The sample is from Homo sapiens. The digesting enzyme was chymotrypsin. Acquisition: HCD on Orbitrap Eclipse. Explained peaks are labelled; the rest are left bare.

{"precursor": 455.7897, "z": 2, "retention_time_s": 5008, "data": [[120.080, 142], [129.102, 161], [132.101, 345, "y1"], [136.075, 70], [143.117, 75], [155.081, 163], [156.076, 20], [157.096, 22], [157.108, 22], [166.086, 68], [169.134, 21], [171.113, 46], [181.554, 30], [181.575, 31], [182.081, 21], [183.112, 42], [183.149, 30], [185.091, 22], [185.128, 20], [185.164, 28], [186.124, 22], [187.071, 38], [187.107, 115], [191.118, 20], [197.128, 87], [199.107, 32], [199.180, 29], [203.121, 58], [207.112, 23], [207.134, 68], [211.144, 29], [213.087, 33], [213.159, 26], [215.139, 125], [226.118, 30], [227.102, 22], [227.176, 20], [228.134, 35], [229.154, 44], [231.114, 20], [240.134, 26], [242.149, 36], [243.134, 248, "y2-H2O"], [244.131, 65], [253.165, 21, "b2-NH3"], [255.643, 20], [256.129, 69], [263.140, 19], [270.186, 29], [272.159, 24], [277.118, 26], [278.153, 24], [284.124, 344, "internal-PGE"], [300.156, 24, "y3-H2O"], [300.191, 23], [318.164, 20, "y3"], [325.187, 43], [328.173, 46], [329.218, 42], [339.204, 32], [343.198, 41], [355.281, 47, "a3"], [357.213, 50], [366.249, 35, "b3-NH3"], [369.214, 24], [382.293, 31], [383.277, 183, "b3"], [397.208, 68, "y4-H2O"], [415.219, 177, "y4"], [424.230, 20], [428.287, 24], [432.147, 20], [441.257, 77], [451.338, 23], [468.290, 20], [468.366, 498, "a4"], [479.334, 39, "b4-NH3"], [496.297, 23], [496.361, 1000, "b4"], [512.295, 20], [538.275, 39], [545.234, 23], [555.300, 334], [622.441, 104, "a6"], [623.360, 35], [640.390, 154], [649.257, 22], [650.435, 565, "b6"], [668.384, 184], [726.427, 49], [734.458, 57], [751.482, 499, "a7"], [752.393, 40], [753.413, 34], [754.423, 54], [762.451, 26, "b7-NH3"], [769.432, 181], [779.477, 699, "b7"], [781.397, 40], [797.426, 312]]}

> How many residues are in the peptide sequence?
Number of residues: 8.

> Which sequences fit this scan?
RLLLPGEL
Estimated confidence: secure

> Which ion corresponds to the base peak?
The peak at m/z 496.361 is assigned to b4, which represents the first 4 residues (RLLL), charge 1+.

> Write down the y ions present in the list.
y1, y3 and y4.

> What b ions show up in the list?
b3, b4, b6 and b7.